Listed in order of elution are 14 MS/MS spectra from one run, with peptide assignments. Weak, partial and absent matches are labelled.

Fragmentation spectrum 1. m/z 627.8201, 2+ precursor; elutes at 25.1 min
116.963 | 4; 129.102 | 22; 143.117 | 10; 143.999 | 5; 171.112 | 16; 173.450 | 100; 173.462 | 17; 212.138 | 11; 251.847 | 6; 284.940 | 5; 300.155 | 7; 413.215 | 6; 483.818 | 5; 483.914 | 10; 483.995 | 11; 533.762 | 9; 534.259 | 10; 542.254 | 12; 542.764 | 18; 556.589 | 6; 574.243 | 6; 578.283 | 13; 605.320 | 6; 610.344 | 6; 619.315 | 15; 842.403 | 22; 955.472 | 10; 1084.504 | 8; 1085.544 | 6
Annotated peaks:
413.215  y3
542.254  y4
842.403  y6
955.472  y7
542.764  y8^2
578.283  y9^2
171.112  b2
300.155  b3
129.102  y1-H2O
533.762  y8-H2O^2
534.259  y8-NH3^2
143.117  a2
Interpretation: VAELNK[Carboxymethyl]EHEK
ID confidence: 0.75
Competing matches: n/a

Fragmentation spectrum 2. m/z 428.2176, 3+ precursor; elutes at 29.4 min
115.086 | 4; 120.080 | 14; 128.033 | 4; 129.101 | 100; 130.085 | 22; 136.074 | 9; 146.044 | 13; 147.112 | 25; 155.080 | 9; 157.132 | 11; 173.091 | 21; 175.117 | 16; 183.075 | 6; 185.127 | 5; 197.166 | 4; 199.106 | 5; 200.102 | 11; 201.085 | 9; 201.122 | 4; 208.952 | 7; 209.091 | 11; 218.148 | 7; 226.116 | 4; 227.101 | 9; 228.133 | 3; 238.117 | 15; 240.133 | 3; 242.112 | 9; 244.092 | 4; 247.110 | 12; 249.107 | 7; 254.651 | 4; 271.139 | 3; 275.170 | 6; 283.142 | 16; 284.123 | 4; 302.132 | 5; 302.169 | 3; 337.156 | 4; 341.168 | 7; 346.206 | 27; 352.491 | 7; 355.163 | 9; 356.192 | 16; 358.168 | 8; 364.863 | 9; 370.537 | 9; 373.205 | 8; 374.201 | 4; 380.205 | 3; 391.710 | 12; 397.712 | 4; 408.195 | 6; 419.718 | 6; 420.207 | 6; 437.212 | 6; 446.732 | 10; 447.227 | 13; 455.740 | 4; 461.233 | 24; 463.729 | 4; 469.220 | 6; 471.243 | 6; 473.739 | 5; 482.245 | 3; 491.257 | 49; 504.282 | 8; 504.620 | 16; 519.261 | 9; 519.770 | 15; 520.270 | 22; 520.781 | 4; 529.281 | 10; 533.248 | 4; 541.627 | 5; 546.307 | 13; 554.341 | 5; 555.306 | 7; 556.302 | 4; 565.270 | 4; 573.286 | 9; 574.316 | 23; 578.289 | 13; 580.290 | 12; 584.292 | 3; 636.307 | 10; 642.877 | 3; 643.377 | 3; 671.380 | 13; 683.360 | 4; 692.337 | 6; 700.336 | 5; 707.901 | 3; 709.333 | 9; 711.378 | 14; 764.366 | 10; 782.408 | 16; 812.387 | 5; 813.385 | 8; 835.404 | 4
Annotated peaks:
147.112  y1
218.148  y2
275.170  y3
346.206  y4
461.233  y5
574.316  y6
711.378  y7
356.192  y7^2
782.408  y8
391.710  y8^2
455.740  y9^2
491.257  y10^2
302.132  b2
355.163  b6^2
469.220  b8^2
533.248  b10^2
129.101  y1-H2O
130.085  y1-NH3
201.122  y2-NH3
556.302  y6-H2O
446.732  y9-H2O^2
447.227  y9-NH3^2
284.123  b2-H2O
242.112  b4-H2O^2
200.102  internal-AGA
244.092  internal-DAG
271.139  internal-AQA
408.195  internal-AQAH
437.212  internal-AHID
Interpretation: DK[Carboxymethyl]AQAHIDAGAK
ID confidence: 0.70
Competing matches: n/a

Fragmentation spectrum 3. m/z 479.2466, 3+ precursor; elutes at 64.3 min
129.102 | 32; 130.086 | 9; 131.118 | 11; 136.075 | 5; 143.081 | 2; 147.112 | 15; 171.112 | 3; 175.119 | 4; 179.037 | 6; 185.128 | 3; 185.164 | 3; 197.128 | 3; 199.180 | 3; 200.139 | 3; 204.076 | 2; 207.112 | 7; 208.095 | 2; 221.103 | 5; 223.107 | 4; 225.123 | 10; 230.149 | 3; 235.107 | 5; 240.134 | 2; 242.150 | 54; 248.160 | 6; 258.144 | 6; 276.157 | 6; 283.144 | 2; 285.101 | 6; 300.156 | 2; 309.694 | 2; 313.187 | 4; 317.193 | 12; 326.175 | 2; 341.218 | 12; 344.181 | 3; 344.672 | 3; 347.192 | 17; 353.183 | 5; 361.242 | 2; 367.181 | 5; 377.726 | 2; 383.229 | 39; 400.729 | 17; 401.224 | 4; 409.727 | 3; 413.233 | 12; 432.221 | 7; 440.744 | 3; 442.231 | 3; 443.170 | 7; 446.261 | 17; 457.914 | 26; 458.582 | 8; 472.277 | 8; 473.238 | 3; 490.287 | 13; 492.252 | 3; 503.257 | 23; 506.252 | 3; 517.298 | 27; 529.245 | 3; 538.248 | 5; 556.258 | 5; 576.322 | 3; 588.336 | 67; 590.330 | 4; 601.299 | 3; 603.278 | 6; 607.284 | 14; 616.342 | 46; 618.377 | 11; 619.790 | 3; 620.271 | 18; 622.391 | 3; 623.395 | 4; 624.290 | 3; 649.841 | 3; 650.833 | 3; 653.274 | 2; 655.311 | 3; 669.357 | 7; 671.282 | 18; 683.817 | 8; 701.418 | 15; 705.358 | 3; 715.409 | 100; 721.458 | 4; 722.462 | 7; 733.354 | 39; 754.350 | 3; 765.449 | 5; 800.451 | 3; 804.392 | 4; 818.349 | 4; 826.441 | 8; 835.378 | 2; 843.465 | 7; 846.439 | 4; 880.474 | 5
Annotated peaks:
147.112  y1
248.160  y2
361.242  y3
490.287  y4
618.377  y5
309.694  y5^2
765.449  y6
383.229  y6^2
880.474  y7
440.744  y7^2
576.322  y10^2
649.841  y11^2
285.101  b2
443.170  b4
556.258  b5
671.282  b6
818.349  b7
538.248  b9^2
129.102  y1-H2O
130.086  y1-NH3
230.149  y2-H2O
472.277  y4-H2O
221.103  b2-CH4SO
492.252  b5-CH4SO
607.284  b6-CH4SO
653.274  b6-H2O
754.350  b7-CH4SO
529.245  b9-H2O^2
457.914  prec-CH4SO^3
473.238  prec-H2O^3
Interpretation: HM[Oxidation]TGLDFKEITK
ID confidence: 0.75
Competing matches: n/a

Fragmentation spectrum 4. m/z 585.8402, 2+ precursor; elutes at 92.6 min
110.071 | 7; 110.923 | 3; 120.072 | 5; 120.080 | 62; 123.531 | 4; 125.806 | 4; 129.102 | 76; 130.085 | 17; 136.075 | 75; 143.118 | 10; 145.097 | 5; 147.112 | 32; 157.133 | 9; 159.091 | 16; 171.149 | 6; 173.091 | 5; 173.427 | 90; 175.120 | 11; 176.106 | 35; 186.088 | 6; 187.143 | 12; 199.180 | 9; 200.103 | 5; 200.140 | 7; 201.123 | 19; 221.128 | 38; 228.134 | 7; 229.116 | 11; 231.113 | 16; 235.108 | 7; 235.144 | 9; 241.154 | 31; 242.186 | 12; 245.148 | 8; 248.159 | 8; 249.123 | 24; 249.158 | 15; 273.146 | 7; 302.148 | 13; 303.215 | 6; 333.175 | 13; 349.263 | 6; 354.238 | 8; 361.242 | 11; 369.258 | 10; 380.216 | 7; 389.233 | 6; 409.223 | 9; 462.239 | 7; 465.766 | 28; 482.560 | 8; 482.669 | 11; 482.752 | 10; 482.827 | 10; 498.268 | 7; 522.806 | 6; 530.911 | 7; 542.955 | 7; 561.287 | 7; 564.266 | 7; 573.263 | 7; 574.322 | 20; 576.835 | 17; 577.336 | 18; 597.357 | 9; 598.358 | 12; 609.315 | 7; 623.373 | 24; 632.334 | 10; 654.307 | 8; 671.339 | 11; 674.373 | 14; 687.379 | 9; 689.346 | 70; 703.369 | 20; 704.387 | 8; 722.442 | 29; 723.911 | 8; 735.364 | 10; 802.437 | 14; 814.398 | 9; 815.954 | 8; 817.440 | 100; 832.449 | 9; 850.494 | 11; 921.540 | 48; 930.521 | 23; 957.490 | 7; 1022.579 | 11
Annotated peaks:
147.112  y1
333.175  y3
574.322  y5
689.346  y6
817.440  y7
409.223  y7^2
930.521  y8
465.766  y8^2
241.154  b2
354.238  b3
597.357  b5
129.102  y1-H2O
130.085  y1-NH3
671.339  y6-H2O
576.835  prec-H2O^2
577.336  prec-H2O^2 iso1
Interpretation: [Formyl]-VLIKDIQGEK
ID confidence: 0.85
Competing matches: n/a
Elemental formula: C52H91N13O17; Theoretical neutral mass: 1169.6656 Da; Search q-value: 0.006

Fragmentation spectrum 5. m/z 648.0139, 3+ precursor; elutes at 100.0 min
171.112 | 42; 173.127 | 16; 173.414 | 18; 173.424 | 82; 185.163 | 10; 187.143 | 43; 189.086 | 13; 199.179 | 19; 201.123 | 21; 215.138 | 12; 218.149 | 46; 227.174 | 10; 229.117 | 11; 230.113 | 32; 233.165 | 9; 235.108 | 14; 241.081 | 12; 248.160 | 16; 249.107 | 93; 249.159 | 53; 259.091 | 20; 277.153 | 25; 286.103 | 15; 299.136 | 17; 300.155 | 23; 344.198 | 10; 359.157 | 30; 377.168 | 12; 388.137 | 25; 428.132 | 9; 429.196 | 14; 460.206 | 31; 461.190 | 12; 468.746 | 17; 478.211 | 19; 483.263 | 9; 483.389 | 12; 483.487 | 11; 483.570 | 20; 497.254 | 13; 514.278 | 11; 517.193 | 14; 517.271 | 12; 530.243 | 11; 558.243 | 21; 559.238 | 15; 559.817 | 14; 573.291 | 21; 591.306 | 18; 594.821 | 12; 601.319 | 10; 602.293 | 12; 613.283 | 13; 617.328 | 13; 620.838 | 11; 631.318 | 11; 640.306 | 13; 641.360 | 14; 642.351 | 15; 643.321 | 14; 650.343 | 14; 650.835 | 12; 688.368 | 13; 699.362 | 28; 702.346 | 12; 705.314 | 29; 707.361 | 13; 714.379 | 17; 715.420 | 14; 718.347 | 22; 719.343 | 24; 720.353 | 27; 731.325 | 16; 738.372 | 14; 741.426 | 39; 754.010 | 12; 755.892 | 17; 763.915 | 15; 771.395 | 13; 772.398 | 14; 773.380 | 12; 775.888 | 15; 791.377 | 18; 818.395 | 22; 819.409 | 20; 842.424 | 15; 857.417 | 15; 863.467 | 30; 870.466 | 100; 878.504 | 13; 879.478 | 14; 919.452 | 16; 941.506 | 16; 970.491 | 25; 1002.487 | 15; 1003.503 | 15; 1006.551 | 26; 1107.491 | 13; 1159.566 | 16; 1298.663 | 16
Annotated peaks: none made
Interpretation: no peptide assigned

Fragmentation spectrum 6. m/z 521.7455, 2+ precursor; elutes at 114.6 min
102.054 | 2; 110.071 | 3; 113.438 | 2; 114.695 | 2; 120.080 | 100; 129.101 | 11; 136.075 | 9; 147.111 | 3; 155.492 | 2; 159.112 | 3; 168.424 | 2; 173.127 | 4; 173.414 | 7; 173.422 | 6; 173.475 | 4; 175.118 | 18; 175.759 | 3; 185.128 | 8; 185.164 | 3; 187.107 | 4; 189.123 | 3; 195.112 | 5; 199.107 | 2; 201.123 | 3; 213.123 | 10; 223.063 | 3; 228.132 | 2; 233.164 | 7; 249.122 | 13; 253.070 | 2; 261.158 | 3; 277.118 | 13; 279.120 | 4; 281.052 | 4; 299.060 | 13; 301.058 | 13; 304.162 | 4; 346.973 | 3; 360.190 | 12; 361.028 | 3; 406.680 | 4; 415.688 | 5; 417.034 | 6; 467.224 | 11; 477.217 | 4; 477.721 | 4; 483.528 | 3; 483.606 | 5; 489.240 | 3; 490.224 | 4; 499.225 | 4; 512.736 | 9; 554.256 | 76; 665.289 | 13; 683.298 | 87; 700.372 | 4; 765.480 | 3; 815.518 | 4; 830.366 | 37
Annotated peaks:
175.118  y1
304.162  y2
467.224  y3
554.256  y4
683.298  y5
830.366  y6
415.688  y6^2
213.123  b2
360.190  b3
489.240  b4
665.289  y5-H2O
406.680  y6-H2O^2
195.112  b2-H2O
185.128  a2
512.736  prec-H2O^2
233.164  internal-LF-CO
249.122  internal-FE-CO
261.158  internal-LF
277.118  internal-FE
102.054  imm. E
120.080  imm. F
136.075  imm. Y
Interpretation: [Formyl]-ALFESYER
ID confidence: 0.85
Competing matches: n/a
Elemental formula: C47H67N11O16; Theoretical neutral mass: 1041.4767 Da; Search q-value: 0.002

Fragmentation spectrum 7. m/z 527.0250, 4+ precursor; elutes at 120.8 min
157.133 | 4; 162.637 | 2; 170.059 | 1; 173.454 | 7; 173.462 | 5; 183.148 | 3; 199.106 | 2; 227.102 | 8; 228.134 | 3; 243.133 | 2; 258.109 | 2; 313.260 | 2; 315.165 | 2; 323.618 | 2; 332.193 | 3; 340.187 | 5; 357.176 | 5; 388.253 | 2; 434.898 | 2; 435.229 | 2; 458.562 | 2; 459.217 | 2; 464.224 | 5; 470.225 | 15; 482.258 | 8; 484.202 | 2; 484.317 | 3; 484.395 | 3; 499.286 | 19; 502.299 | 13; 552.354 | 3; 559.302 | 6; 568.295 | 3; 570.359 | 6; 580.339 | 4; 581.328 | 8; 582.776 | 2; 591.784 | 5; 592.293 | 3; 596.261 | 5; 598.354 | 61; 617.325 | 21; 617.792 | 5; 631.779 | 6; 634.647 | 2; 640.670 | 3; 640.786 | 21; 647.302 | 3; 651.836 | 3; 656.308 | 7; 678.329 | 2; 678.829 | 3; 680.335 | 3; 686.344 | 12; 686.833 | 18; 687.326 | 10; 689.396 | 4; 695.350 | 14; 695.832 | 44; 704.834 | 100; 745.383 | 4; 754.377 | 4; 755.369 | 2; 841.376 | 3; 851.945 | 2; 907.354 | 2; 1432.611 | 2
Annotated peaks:
332.193  y3
502.299  y5
617.325  y6
591.784  y11^2
656.308  y12^2
704.834  y13^2
754.377  y14^2
499.286  b4
598.354  b5
651.836  b11^2
695.350  b12^2
315.165  y3-NH3
582.776  y11-H2O^2
647.302  y12-H2O^2
695.832  y13-H2O^2
482.258  b4-NH3
580.339  b5-H2O
581.328  b5-NH3
686.344  b12-H2O^2
686.833  b12-NH3^2
570.359  a5
199.106  internal-PE-CO
227.102  internal-PE
228.134  internal-QV
243.133  internal-IE
258.109  internal-EQ
340.187  internal-PEI
357.176  internal-EQV
Interpretation: KIEQVVPEIIDSVDGLNAK with a calcium ion in place of two protons (+37.947 Da); the site is not settled
ID confidence: 0.90
Competing matches: n/a

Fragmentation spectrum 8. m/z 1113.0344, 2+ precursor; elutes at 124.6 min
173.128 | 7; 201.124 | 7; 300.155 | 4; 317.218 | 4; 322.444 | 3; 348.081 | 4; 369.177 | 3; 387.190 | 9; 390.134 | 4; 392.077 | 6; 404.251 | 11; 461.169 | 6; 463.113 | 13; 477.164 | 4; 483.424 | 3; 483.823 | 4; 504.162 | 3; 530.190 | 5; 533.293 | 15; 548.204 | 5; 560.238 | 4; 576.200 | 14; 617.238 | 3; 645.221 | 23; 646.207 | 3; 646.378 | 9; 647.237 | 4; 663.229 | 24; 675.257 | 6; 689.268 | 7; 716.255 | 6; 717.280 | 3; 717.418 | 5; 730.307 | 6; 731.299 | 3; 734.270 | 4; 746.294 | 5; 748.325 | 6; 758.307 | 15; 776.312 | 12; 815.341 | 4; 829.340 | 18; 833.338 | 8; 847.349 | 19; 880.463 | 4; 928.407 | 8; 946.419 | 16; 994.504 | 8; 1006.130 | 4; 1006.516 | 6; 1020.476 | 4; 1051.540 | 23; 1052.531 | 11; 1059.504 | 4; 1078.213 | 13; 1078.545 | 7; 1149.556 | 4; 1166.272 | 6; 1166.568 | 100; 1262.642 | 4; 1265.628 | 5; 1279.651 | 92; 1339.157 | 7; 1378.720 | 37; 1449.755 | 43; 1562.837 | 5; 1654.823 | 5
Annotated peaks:
317.218  y3
404.251  y4
533.293  y5
646.378  y6
717.418  y7
1051.540  y10
1166.568  y11
1279.651  y12
1378.720  y13
1449.755  y14
1562.837  y15
201.124  b2
387.190  b4
548.204  b5
663.229  b6
776.312  b7
847.349  b8
946.419  b9
1059.504  b10
369.177  b4-H2O
530.190  b5-H2O
645.221  b6-H2O
758.307  b7-H2O
829.340  b8-H2O
928.407  b9-H2O
173.128  a2
300.155  internal-LAD
390.134  internal-C[+58.0055]DI
392.077  internal-DC[+58.0055]D
461.169  internal-LADC[+58.0055]
463.113  internal-ADC[+58.0055]D
Interpretation: SLADC[+58.0055]DIAVIN[+0.9840]GNYAIESGLK
ID confidence: 0.85
Competing matches: n/a

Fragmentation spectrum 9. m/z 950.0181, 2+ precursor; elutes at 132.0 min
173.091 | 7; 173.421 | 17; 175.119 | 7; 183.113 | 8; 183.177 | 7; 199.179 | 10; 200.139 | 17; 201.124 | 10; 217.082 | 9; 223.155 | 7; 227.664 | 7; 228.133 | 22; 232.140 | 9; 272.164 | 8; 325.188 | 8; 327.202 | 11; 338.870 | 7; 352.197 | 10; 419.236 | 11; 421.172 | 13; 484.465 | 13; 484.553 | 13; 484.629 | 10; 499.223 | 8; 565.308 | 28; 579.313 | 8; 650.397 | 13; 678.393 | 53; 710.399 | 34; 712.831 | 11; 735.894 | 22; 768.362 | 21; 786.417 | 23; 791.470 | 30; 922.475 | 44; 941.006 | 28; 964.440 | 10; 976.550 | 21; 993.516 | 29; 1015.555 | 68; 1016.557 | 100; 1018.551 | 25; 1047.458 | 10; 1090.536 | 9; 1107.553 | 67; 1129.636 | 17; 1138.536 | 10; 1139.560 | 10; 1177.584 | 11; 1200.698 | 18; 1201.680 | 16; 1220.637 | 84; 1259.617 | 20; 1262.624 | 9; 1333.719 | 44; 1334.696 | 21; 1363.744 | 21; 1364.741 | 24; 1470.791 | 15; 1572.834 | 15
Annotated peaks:
175.119  y1
232.140  y2
710.399  y6
922.475  y8
993.516  y9
1107.553  y10
1220.637  y11
1333.719  y12
1470.791  y13
735.894  y13^2
786.417  y14^2
228.133  b2
327.202  b3
565.308  b5
678.393  b6
791.470  b7
976.550  b9
1090.536  y10-NH3
200.139  a2
650.397  a6
941.006  prec-NH3^2
183.113  internal-VT-H2O
201.124  internal-VT
352.197  internal-THL
Interpretation: NLVTHLINAPDAFFIGR isolated at M+1
ID confidence: 0.99
Competing matches: n/a
Elemental formula: C88H136N24O23; Theoretical neutral mass: 1897.0210 Da; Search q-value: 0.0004

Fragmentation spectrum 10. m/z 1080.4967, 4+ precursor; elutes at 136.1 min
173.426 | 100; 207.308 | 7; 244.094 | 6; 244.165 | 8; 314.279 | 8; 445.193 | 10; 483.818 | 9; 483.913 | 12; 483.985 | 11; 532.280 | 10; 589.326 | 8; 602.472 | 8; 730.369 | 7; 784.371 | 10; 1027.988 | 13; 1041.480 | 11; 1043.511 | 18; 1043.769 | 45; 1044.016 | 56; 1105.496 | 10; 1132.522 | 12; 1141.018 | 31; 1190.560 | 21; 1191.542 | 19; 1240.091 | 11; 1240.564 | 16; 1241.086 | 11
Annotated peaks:
532.280  y5
784.371  y7
1041.480  y19^2
1105.496  y20^2
1141.018  y21^2
1190.560  y22^2
1240.091  y23^2
445.193  b4
1132.522  y21-NH3^2
Interpretation: VTDEVVYLTADEEDNFVVAQANEALDEDGHFVHN[Deamidated]NVSGR
ID confidence: 0.45
Competing matches: VTDEVVYLTADEEDNFVVAQANEALDEDGHFVHNN[Deamidated]VSGR (0.10)

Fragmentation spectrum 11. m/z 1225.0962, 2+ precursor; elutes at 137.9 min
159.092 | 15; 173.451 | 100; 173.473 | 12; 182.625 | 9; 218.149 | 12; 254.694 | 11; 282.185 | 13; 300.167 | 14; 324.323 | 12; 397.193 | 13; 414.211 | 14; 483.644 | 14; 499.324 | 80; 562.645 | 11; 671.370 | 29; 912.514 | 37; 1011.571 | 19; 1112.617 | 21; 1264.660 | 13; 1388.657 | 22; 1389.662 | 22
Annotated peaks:
218.149  y2
499.324  y5
671.370  y7
912.514  y10
1011.571  y11
1112.617  y12
1388.657  y14
300.167  b2
414.211  b3
397.193  b3-NH3
159.092  imm. W
1389.662  y14 iso1
Interpretation: WLNAGGNTFVC[+58.0055]DTVGALGDPALAK isolated at M+1
ID confidence: 0.90
Competing matches: n/a

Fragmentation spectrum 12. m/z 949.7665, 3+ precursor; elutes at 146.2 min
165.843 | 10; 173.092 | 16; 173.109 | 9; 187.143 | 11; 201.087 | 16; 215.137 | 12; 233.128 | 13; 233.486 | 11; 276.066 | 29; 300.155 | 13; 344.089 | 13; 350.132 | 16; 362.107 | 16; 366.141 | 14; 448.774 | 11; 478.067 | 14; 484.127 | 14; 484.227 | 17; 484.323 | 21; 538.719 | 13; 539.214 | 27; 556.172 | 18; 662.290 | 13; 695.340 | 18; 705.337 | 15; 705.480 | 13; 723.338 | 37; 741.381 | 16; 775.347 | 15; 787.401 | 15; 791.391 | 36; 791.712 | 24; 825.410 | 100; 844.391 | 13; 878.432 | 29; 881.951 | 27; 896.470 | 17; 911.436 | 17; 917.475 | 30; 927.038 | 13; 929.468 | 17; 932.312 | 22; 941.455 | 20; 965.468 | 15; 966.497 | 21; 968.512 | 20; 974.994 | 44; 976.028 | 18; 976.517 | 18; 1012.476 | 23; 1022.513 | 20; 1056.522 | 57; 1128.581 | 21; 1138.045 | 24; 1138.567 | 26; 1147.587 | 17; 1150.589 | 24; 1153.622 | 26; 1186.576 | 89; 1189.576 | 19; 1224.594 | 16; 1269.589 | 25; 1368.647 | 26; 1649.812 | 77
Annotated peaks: none made
Interpretation: unidentified

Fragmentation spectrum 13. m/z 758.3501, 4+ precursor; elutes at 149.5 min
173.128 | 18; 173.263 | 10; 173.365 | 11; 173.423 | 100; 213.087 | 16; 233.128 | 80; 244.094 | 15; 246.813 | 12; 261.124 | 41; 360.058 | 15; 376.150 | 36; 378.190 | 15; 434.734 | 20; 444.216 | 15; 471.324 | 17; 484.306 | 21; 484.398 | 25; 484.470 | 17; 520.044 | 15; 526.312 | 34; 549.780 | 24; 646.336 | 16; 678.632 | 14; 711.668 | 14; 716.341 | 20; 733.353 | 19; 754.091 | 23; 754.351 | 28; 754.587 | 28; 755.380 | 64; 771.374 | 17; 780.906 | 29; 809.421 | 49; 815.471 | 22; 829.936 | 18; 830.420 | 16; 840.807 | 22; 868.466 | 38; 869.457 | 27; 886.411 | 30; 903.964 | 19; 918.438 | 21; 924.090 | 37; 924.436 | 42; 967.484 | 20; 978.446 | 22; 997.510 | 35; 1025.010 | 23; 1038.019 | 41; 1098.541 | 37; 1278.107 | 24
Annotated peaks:
526.312  y4
755.380  y6
378.190  y6^2
868.466  y7
434.734  y7^2
997.510  y8
1098.541  y9
549.780  y9^2
716.341  y12^2
829.936  y14^2
967.484  y16^2
1025.010  y17^2
924.090  y23^3
978.446  y24^3
261.124  b2
376.150  b3
771.374  y13-H2O^2
233.128  a2
754.091  prec-NH3^4
244.094  internal-DQ
Interpretation: PYDTEDNFDQFVKDFATEINDHTIR
ID confidence: 0.99
Competing matches: n/a
Elemental formula: C134H192N34O47; Theoretical neutral mass: 3029.3679 Da; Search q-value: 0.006; Specificity: one end was not made by the enzyme

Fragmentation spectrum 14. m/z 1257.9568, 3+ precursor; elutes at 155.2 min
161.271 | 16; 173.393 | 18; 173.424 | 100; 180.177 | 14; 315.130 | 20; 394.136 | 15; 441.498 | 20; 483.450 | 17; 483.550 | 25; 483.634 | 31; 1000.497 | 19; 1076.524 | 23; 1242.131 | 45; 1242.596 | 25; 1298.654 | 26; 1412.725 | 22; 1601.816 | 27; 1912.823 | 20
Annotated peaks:
1076.524  y9
1242.131  y23^2
1298.654  y24^2
1412.725  y26^2
315.130  b4
Interpretation: AAGDANAVNYEVLTYEGYGPSGVAIIVDTLTDNKNR isolated at M+1
ID confidence: 0.60
Competing matches: n/a

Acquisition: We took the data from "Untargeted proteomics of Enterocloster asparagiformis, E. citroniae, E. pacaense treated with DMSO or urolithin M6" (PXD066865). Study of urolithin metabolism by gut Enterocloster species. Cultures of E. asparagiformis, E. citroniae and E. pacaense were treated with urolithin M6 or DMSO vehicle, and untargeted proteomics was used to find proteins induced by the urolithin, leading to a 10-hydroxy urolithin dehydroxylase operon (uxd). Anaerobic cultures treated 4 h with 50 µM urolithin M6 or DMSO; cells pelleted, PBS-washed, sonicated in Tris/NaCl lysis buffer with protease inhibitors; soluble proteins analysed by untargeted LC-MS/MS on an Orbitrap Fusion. Experimental condition: material: cell lysate; treatment: vehicle (DMSO); time: 4 h. The peptides come from proteins digested with trypsin. Instrument for these spectra: Orbitrap Fusion.